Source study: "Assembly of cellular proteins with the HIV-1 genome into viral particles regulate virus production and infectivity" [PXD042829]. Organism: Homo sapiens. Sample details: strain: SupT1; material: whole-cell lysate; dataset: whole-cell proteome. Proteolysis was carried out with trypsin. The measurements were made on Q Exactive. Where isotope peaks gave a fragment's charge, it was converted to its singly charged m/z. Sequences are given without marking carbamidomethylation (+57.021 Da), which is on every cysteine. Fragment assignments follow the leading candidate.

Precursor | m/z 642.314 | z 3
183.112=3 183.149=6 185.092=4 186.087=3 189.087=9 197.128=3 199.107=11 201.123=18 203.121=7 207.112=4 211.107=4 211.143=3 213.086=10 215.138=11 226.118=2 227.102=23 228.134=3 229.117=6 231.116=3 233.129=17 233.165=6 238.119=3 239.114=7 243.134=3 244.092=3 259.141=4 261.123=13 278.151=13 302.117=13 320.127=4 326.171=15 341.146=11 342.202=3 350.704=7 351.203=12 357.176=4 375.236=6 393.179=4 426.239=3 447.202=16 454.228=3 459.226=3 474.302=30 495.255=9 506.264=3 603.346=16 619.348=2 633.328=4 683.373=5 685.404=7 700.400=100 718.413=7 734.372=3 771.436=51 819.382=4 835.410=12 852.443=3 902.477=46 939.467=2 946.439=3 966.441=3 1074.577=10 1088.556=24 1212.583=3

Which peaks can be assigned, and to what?
375.236 (y3) | 474.302 (y4) | 603.346 (y5) | 700.400 (y6) | 350.704 (y6(2+)) | 771.436 (y7) | 902.477 (y8) | 1088.556 (y9) | 189.087 (b2) | 320.127 (b3) | 259.141 (y2-NH3) | 683.373 (y6-NH3) | 302.117 (b3-H2O) | 183.112 (internal VT-H2O) | 199.107 (internal TP) | 201.123 (internal VT) | 203.121 (internal MV-CO) | 211.107 (internal EV-H2O) | 227.102 (internal PE) | 229.117 (internal EV) | 231.116 (internal MV) | 233.129 (internal PY-CO) | 261.123 (internal PY) | 326.171 (internal PEV) | 447.202 (internal PYW)

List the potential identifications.
STMVGTPYWMAPEVVTR
Confidence in the match: 99%
Could also be: none

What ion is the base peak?
The ion at m/z 700.400 is y6, corresponding to the last 6 residues (PEVVTR), charge 1+.

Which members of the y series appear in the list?
y3, y4, y5, y6, y7, y8 and y9.